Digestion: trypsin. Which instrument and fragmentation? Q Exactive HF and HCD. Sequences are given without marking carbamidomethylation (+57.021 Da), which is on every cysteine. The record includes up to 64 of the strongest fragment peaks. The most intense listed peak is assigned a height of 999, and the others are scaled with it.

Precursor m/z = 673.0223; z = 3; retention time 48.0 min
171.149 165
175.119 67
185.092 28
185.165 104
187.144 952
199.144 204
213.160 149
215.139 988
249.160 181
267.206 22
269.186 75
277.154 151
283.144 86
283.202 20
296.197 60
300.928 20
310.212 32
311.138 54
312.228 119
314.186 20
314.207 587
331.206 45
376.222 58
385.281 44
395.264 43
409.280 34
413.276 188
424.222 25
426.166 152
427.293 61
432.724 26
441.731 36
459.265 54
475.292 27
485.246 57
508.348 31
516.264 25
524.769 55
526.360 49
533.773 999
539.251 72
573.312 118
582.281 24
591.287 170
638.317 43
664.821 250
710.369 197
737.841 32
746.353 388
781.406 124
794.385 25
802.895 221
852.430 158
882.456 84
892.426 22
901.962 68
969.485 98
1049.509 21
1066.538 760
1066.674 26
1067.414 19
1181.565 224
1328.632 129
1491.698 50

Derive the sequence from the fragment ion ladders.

Precursor m/z = 673.0223, charge = 3+, neutral mass = 2016.045 Da.

y ladder (C-terminus first), start = water + proton (19.018):
y1 175.119: +156.101 = R
y(n) 331.206: +156.087 = maybe R, or G + V; order not shown
y(n) 459.265: +128.059 = Q
y(n) 573.312: +114.047 = N
y(n) 710.369: +137.057 = H
y(n) 781.406: +71.037 = A
y(n) 882.456: +101.050 = T
y(n) 969.485: +87.029 = S
y(n) 1066.538: +97.053 = P
y(n) 1181.565: +115.027 = D
y(n) 1328.632: +147.067 = F
y(n) 1491.698: +163.066 = Y
Last y ion to MH+: 525.35 = residues left unassigned

From the N-terminus, the b series, with one proton (1.007) as its origin:
b2 215.139: +214.132 = maybe L/I + T; order not shown
b3 314.207: +99.068 = V
b4 413.276: +99.069 = V
b5 526.360: +113.084 = L/I

What the steps support is (214.132 Da)VVLYFDPSTAHNQ(156.087 Da)R; they leave the rest open. I and L are not distinguished.

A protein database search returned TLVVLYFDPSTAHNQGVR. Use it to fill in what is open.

214.132 Da is TL, whose residues add up to 214.132.
156.087 Da is GV, whose residues add up to 156.090.
Its calculated mass is 2016.043 Da, and the precursor gives 2016.045.

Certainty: 99%
Explained peaks: 533.773 [y10^2] | 215.139 [b2] | 187.144 [a2] | 1066.538 [y10] | 314.207 [b3] | 746.353 [y13^2] | 664.821 [y12^2] | 1181.565 [y11] | 802.895 [y14^2] | 199.144 [VV internal] | 710.369 [y6] | 413.276 [b4] | 249.160 [LY-CO internal] | 591.287 [y11^2] | 171.149 [VV-CO internal] | 852.430 [y15^2] | 426.166 [YFD internal] | 277.154 [LY internal] | 213.160 [LV internal] | 1328.632 [y12] | 781.406 [y7] | 312.228 [LVV internal] | 573.312 [y5] | 185.165 [LV-CO internal] | 969.485 [y9] | 283.144 [YF-CO internal] | 882.456 [y8] | 539.251 [LYFD internal] | 901.962 [y16^2] | 175.119 [y1] | 296.197 [b3-H2O] | 376.222 [VLY internal] | 485.246 [y9^2] | 524.769 [y10-H2O^2] | 459.265 [y4] | 311.138 [YF internal] | 1491.698 [y13] | 526.360 [b5] | 331.206 [y3] | 385.281 [a4] | 395.264 [b4-H2O] | 441.731 [y8^2] | 737.841 [y13-NH3^2] | 508.348 [b5-H2O] | 185.092 [PS internal] | 475.292 [VVLY internal] | 432.724 [y8-H2O^2] | 794.385 [y14-NH3^2] | 424.222 [LYF internal] | 582.281 [y11-H2O^2] | 1049.509 [y10-NH3]